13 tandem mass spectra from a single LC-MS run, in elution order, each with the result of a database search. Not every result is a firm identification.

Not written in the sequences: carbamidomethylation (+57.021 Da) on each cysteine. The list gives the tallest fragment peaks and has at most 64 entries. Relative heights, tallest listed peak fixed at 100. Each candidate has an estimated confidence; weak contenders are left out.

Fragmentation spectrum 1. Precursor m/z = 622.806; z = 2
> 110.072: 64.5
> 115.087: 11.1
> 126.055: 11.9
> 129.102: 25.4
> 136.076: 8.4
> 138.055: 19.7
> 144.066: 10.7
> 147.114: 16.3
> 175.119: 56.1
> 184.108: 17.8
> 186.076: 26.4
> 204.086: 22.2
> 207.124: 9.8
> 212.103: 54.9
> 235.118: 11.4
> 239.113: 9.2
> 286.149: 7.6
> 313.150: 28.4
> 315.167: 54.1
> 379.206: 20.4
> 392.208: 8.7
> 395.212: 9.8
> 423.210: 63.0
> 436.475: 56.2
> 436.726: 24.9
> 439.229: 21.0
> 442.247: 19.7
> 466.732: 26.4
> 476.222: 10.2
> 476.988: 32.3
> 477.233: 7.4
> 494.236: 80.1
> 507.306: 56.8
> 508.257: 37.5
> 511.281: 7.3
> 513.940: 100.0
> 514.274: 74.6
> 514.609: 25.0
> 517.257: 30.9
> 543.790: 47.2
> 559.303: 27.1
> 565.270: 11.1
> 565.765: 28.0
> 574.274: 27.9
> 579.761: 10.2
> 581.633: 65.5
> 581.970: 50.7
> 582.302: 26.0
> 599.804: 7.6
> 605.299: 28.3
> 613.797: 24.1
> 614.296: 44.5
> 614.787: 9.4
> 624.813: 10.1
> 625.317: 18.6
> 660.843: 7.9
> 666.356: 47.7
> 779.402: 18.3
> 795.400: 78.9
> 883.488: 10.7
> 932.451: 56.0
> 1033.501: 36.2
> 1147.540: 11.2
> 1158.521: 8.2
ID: PNTHENLTYR, probability 99%
Share of listed intensity explained: 42%
Measured neutral mass: 1243.597 Da
Fragment assignments:
- 175.119: y1
- 439.229: y3
- 666.356: y5
- 795.400: y6
- 932.451: y7
- 466.732: y7++
- 1033.501: y8
- 517.257: y8++
- 1147.540: y9
- 574.274: y9++
- 212.103: b2
- 313.150: b3
- 508.257: y8-H2O++
- 565.270: y9-H2O++
- 565.765: y9-NH3++
- 184.108: a2
- 613.797: precursor-H2O++
- 614.296: precursor-NH3++
- 494.236: int. HENL
- 110.072: immonium H
- 136.076: immonium Y

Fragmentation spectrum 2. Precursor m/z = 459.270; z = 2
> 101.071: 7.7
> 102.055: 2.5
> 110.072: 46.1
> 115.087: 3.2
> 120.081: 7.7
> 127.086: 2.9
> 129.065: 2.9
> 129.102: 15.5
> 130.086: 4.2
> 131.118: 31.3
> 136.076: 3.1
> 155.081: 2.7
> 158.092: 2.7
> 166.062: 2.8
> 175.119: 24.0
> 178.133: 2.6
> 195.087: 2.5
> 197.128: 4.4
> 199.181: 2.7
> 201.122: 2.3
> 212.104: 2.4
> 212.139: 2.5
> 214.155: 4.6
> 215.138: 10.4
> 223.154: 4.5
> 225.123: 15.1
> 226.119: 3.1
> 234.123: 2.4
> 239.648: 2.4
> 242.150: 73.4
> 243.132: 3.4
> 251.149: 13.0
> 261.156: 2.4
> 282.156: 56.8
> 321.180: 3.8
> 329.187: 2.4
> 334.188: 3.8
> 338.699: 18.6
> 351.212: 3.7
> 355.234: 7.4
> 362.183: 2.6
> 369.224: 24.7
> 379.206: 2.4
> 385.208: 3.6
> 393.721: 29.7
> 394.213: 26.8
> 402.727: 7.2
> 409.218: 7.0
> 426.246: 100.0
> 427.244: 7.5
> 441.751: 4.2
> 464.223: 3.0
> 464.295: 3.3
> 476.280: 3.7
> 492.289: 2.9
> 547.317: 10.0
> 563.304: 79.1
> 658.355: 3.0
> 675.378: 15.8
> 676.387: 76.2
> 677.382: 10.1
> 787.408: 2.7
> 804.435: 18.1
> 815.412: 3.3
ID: IQLHGPPR, probability 99%
Share of listed intensity explained: 72%
Measured neutral mass: 916.525 Da
Fragment assignments:
- 175.119: y1
- 369.224: y3
- 426.246: y4
- 563.304: y5
- 282.156: y5++
- 676.387: y6
- 338.699: y6++
- 402.727: y7++
- 242.150: b2
- 355.234: b3
- 492.289: b4
- 158.092: y1-NH3
- 351.212: y3-H2O
- 409.218: y4-NH3
- 394.213: y7-NH3++
- 225.123: b2-NH3
- 214.155: a2
- 464.295: a4
- 127.086: int. GP-CO
- 155.081: int. GP
- 195.087: int. HG
- 223.154: int. LH-CO
- 251.149: int. LH
- 379.206: int. QLH
- 101.071: immonium Q
- 110.072: immonium H

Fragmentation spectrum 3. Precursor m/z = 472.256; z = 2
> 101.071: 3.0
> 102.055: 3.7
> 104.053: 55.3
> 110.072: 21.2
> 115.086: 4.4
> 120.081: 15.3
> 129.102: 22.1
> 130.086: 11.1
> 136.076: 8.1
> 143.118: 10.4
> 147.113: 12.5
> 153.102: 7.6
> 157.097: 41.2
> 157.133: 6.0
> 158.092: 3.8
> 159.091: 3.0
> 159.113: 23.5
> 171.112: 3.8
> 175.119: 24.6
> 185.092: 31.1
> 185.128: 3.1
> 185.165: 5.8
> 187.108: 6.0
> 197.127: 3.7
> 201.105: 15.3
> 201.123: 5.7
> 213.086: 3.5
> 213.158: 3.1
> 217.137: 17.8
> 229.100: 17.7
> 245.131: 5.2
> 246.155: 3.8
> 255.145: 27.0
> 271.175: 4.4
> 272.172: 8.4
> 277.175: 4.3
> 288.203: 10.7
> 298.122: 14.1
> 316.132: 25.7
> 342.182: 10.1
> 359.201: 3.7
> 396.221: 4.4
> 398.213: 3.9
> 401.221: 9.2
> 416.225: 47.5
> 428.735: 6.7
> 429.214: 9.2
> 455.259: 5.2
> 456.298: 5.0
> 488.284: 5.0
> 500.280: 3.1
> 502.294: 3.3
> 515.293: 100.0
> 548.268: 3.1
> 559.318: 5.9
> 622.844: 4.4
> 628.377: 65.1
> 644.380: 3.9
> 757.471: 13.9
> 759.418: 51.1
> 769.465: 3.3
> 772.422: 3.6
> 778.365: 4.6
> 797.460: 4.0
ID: SPMIVGSPR, probability 99%
Share of listed intensity explained: 69%
Measured neutral mass: 942.497 Da
Fragment assignments:
- 175.119: y1
- 272.172: y2
- 359.201: y3
- 416.225: y4
- 515.293: y5
- 628.377: y6
- 759.418: y7
- 428.735: y8++
- 185.092: b2
- 316.132: b3
- 429.214: b4
- 158.092: y1-NH3
- 255.145: y2-NH3
- 398.213: y4-H2O
- 298.122: b3-H2O
- 157.097: a2
- 401.221: a4
- 185.165: int. IV-CO
- 201.105: int. PM-CO
- 213.158: int. IV
- 217.137: int. MI-CO
- 229.100: int. PM
- 245.131: int. MI
- 342.182: int. PMI
- 104.053: immonium M

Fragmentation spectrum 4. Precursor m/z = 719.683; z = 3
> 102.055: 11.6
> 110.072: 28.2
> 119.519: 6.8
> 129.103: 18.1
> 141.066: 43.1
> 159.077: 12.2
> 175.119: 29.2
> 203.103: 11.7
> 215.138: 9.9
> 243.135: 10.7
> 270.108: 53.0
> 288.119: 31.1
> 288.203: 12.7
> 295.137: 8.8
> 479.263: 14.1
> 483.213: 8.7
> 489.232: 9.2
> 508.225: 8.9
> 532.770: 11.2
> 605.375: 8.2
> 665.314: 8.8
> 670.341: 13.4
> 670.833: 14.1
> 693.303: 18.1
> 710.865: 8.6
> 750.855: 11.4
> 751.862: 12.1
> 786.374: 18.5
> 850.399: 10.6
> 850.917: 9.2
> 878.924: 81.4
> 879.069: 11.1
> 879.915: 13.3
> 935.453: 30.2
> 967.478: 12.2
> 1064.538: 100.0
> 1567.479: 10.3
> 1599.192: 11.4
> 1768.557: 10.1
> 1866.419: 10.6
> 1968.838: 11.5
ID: GTELGGAAGQGGHPP(+15.99)GYTSLASR, probability 35%
Measured neutral mass: 2156.027 Da
Fragment assignments:
- 175.119: y1
- 967.478: y9
- 1064.538: y10
- 532.770: y10++
- 750.855: y15++
- 786.374: y16++
- 850.399: y18++
- 878.924: y19++
- 935.453: y20++
- 159.077: b2
- 288.119: b3
- 141.066: b2-H2O
- 270.108: b3-H2O
- 215.138: int. EL-CO
- 243.135: int. EL
- 102.055: immonium E
- 110.072: immonium H

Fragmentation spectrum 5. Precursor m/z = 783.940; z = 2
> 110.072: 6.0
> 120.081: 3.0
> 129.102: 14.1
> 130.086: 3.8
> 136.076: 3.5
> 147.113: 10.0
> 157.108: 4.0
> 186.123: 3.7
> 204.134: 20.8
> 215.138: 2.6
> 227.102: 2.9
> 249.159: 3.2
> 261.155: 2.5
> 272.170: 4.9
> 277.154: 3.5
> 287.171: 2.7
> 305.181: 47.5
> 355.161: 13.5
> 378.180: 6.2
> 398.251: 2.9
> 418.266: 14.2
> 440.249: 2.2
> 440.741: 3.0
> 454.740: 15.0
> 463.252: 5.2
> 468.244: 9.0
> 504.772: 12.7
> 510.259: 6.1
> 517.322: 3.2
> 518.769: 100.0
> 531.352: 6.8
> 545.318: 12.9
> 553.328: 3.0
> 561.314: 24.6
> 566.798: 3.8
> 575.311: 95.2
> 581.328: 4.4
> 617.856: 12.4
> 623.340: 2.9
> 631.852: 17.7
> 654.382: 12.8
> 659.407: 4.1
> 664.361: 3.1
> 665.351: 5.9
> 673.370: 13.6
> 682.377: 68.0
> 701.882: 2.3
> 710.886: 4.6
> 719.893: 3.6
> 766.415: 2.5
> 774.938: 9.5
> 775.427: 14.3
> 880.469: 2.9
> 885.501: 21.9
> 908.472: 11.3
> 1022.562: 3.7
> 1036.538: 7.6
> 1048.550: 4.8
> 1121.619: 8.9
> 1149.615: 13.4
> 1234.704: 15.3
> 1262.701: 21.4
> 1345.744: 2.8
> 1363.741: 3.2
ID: RQLFHPEQLITGK, probability 70%; alternatively RQIFHPEQLITGK, probability 30%
The sequence fits with Ile and with Leu.
Measured neutral mass: 1565.865 Da
Fragment assignments (top candidate):
- 147.113: y1
- 204.134: y2
- 305.181: y3
- 418.266: y4
- 531.352: y5
- 659.407: y6
- 885.501: y8
- 1022.562: y9
- 398.251: b3
- 545.318: b4
- 682.377: b5
- 908.472: b7
- 454.740: b7++
- 1036.538: b8
- 518.769: b8++
- 1149.615: b9
- 575.311: b9++
- 1262.701: b10
- 631.852: b10++
- 1363.741: b11
- 710.886: b12++
- 129.102: y1-H2O
- 130.086: y1-NH3
- 186.123: y2-H2O
- 287.171: y3-H2O
- 664.361: b5-H2O
- 665.351: b5-NH3
- 510.259: b8-NH3++
- 566.798: b9-NH3++
- 623.340: b10-NH3++
- 1345.744: b11-H2O
- 673.370: b11-H2O++
- 701.882: b12-H2O++
- 517.322: a4
- 654.382: a5
- 1121.619: a9
- 1234.704: a10
- 774.938: precursor-H2O++
- 775.427: precursor-NH3++
- 215.138: int. IT
- 227.102: int. PE
- 355.161: int. PEQ
- 468.244: int. PEQL
- 581.328: int. PEQLI
- 110.072: immonium H
- 120.081: immonium F

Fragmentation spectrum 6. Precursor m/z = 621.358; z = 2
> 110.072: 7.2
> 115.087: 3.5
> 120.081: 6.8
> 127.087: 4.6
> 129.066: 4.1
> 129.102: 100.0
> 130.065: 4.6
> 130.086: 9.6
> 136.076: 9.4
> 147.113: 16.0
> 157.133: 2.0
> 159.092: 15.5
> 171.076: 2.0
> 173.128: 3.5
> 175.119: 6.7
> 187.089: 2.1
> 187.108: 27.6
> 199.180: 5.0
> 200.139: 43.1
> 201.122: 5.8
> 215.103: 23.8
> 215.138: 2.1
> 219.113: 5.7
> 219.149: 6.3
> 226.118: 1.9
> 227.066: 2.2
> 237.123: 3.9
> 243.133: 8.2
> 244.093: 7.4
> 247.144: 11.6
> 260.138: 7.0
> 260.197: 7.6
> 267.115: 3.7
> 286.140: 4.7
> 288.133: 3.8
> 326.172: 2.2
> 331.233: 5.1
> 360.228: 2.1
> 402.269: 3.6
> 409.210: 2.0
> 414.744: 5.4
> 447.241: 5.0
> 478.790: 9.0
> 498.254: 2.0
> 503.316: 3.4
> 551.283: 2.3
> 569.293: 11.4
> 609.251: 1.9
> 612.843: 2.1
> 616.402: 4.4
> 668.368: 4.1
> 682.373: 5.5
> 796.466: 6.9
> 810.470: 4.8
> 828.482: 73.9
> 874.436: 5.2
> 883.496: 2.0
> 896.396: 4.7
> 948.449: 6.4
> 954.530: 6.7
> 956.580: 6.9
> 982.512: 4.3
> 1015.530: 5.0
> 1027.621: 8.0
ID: DVAKPDLTAALK, probability 99%
Share of listed intensity explained: 59%
Measured neutral mass: 1240.701 Da
Fragment assignments:
- 147.113: y1
- 260.197: y2
- 331.233: y3
- 402.269: y4
- 503.316: y5
- 616.402: y6
- 828.482: y8
- 414.744: y8++
- 956.580: y9
- 478.790: y9++
- 1027.621: y10
- 215.103: b2
- 286.140: b3
- 982.512: b10
- 129.102: y1-H2O
- 130.086: y1-NH3
- 810.470: y8-H2O
- 447.241: b9-H2O++
- 187.108: a2
- 954.530: a10
- 612.843: precursor-NH3++
- 326.172: int. PDL
- 498.254: int. PDLTA
- 569.293: int. PDLTAA

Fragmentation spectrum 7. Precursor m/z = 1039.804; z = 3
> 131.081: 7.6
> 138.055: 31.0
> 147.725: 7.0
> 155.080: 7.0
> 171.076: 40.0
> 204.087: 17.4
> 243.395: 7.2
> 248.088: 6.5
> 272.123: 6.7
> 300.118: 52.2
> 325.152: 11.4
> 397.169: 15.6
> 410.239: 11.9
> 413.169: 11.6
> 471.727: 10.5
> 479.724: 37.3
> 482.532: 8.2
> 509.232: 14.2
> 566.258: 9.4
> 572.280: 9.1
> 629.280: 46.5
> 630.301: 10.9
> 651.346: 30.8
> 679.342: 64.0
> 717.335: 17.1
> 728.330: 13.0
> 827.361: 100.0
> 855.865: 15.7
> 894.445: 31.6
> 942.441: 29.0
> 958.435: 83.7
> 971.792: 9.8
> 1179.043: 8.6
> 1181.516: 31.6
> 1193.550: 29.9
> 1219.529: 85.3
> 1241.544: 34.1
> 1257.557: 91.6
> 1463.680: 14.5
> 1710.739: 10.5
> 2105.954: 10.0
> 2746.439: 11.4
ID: no reliable match
Measured neutral mass: 3116.390 Da

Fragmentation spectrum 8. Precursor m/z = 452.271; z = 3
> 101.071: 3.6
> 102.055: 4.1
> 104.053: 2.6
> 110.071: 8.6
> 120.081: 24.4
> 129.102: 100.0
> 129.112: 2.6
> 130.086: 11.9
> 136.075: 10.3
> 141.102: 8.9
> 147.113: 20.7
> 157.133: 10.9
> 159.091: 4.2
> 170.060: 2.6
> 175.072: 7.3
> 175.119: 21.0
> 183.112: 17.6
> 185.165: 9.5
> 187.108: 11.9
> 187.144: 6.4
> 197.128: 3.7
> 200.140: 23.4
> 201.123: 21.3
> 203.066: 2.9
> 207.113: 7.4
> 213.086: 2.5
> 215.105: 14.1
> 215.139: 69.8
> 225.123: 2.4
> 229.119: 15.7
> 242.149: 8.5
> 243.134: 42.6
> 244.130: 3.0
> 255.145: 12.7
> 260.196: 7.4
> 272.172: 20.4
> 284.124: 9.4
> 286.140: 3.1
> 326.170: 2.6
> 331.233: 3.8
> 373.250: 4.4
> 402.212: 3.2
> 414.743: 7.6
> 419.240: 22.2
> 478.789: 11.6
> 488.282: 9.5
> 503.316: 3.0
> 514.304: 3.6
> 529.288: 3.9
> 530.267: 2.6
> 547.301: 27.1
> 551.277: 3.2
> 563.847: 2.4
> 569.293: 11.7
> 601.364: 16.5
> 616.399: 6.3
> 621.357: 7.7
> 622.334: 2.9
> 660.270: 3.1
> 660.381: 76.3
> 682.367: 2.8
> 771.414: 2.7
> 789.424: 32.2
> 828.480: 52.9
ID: LDVAKPDLTAALK, probability 99%
Share of listed intensity explained: 31%
Measured neutral mass: 1353.791 Da
Fragment assignments:
- 147.113: y1
- 260.196: y2
- 331.233: y3
- 503.316: y5
- 616.399: y6
- 828.480: y8
- 414.743: y8++
- 478.789: y9++
- 514.304: y10++
- 563.847: y11++
- 621.357: y12++
- 229.119: b2
- 129.102: y1-H2O
- 130.086: y1-NH3
- 201.123: a2

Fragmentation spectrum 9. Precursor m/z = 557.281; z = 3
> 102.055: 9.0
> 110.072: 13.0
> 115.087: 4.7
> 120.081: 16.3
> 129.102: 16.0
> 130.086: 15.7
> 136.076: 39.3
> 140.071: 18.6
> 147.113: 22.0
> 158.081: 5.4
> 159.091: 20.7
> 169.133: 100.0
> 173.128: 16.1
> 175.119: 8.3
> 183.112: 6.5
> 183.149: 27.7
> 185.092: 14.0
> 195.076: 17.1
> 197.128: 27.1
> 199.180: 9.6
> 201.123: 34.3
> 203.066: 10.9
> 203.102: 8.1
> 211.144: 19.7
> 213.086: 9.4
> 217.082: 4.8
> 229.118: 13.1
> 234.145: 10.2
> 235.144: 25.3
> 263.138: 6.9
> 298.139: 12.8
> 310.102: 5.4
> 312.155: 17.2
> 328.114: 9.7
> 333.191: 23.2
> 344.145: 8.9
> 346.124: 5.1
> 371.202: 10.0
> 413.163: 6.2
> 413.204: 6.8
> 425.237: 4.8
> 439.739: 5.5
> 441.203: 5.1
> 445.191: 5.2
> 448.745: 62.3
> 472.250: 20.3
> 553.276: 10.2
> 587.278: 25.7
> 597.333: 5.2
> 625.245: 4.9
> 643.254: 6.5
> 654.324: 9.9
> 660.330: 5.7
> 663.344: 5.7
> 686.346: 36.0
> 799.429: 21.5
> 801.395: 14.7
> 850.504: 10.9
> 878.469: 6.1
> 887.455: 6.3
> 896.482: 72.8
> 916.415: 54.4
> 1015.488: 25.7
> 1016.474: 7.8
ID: ETN(+0.98)LDSLPLVDTHSK, probability 98%
Share of listed intensity explained: 38%
Measured neutral mass: 1668.821 Da
Fragment assignments:
- 147.113: y1
- 234.145: y2
- 371.202: y3
- 472.250: y4
- 587.278: y5
- 686.346: y6
- 799.429: y7
- 896.482: y8
- 448.745: y8++
- 346.124: b3
- 129.102: y1-H2O
- 130.086: y1-NH3
- 878.469: y8-H2O
- 439.739: y8-H2O++
- 213.086: b2-H2O
- 328.114: b3-H2O
- 643.254: b6-H2O
- 102.055: a1
- 203.102: a2
- 344.145: int. N(+0.98)LD
- 413.204: int. DSLP
- 425.237: int. PLVD
- 445.191: int. TN(+0.98)LD
- 663.344: int. PLVDTH
- 110.072: immonium H

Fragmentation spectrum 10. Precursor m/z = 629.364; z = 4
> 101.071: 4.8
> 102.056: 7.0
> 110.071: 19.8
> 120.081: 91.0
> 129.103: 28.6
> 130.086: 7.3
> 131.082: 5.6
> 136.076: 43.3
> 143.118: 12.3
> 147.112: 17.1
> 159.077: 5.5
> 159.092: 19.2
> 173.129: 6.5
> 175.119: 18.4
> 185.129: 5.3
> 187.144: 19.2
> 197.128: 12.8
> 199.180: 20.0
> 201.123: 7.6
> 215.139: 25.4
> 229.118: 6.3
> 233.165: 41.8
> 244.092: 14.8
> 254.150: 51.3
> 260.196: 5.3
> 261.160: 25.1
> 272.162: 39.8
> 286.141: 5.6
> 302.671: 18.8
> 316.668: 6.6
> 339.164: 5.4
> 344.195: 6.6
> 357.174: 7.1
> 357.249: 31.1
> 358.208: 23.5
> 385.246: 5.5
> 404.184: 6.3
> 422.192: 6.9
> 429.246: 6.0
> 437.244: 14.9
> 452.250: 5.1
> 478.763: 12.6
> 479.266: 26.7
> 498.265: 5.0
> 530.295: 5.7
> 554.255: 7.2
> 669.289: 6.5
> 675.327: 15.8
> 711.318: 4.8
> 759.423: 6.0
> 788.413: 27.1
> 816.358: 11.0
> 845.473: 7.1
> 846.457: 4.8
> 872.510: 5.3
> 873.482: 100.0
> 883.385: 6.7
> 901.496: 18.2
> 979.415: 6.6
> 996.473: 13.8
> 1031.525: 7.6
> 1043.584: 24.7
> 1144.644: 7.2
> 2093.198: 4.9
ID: IGFAEKVAAKVAALTGLPFVTAPNK at M+1, probability 90%
Share of listed intensity explained: 46%
Measured neutral mass: 2513.427 Da (M+1 peak)
Fragment assignments:
- 147.112: y1
- 261.160: y2
- 131.082: y2++
- 358.208: y3
- 429.246: y4
- 530.295: y5
- 873.482: y8
- 437.244: y8++
- 1043.584: y10
- 1144.644: y11
- 129.103: y1-H2O
- 130.086: y1-NH3
- 143.118: a2
- 254.150: int. LTG-H2O
- 272.162: int. LTG
- 344.195: int. PFV
- 385.246: int. LTGL
- 102.056: immonium E
- 120.081: immonium F

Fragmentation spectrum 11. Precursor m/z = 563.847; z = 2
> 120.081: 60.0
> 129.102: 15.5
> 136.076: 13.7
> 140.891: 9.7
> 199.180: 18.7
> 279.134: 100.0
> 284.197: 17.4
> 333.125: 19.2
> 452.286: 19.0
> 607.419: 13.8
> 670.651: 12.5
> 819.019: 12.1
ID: LLGIPLLQPY, probability 80%
Measured neutral mass: 1125.679 Da
Fragment assignments:
- 279.134: y2
- 284.197: b3
- 607.419: b6
- 199.180: a2
- 452.286: int. PLLQ
- 136.076: immonium Y

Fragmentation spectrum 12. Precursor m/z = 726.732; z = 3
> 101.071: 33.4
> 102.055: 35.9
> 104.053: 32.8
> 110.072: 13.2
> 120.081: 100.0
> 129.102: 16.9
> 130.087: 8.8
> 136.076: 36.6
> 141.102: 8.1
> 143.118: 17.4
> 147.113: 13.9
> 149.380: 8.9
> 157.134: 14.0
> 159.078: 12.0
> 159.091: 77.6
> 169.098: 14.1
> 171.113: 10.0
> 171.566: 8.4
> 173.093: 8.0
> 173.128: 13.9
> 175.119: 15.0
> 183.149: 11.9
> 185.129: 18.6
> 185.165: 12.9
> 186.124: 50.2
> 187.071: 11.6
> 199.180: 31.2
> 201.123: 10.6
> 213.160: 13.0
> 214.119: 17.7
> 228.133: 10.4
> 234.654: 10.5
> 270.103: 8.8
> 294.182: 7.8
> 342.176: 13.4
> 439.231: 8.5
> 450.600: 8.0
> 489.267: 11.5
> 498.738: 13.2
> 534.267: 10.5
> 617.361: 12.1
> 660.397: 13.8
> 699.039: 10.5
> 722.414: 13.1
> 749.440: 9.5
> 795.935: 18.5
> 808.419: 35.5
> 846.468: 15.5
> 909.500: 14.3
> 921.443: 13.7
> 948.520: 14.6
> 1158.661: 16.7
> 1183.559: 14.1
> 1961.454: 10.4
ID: NVQFVFDAVTDVIIKN(+0.98)NLK, probability 55%; alternatively NVQFVFDAVTDVIIKNN(+0.98)LK, probability 40%
The fragments leave the site open.
Measured neutral mass: 2177.174 Da
Fragment assignments (top candidate):
- 147.113: y1
- 489.267: y4
- 617.361: y5
- 1158.661: y10
- 722.414: y13++
- 795.935: y14++
- 214.119: b2
- 342.176: b3
- 921.443: b8
- 129.102: y1-H2O
- 130.087: y1-NH3
- 186.124: a2
- 101.071: immonium Q
- 120.081: immonium F

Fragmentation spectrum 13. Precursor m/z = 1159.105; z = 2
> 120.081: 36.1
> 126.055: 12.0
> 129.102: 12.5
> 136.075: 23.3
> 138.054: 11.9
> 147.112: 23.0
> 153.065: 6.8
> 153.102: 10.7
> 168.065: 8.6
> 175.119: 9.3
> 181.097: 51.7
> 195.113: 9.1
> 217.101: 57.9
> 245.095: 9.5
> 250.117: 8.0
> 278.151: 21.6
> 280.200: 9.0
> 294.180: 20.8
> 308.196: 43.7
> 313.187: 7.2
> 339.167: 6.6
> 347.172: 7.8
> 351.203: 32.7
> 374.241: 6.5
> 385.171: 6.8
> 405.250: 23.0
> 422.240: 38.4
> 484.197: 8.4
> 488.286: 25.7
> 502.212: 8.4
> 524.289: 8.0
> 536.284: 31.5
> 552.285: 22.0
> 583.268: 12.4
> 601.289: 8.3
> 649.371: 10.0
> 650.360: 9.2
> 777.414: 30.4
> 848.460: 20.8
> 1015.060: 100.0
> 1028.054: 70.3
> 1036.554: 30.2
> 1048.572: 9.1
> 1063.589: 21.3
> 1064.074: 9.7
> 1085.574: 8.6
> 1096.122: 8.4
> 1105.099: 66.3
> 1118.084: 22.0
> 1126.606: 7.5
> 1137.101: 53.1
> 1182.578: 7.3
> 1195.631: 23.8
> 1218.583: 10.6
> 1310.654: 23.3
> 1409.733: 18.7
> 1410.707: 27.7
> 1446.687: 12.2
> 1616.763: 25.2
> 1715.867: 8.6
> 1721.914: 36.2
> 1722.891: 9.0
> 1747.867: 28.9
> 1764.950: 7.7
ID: M(+15.99)PPPLPTRVDFSLAGALNAGFK at M+2, probability 90%
Share of listed intensity explained: 44%
Measured neutral mass: 2316.195 Da (M+2 peak)
Fragment assignments:
- 147.112: y1
- 294.180: y2
- 351.203: y3
- 422.240: y4
- 536.284: y5
- 649.371: y6
- 777.414: y8
- 848.460: y9
- 1048.572: y11
- 1195.631: y12
- 1310.654: y13
- 1409.733: y14
- 245.095: b2
- 552.285: b5
- 129.102: y1-H2O
- 181.097: b2-CH4SO
- 278.151: b3-CH4SO
- 488.286: b5-CH4SO
- 217.101: a2
- 524.289: a5
- 308.196: int. PPL
- 313.187: int. LAGA
- 405.250: int. PPPL
- 120.081: immonium F

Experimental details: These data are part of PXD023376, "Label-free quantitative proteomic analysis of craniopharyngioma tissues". The specimen is from Homo sapiens. Label-free proteomic comparison of the two craniopharyngioma subtypes, adamantinomatous (ACP) and papillary (PCP), using frozen tumor tissue. Six ACP and six PCP tumors were each analysed by single-run LC-MS/MS to find subtype-associated protein changes. Conditions of this sample: material: tumor tissue; clinical group: adamantinomatous craniopharyngioma. The proteins had been digested by trypsin. The measurements used Q Exactive Plus as the mass spectrometer and HCD for fragmentation.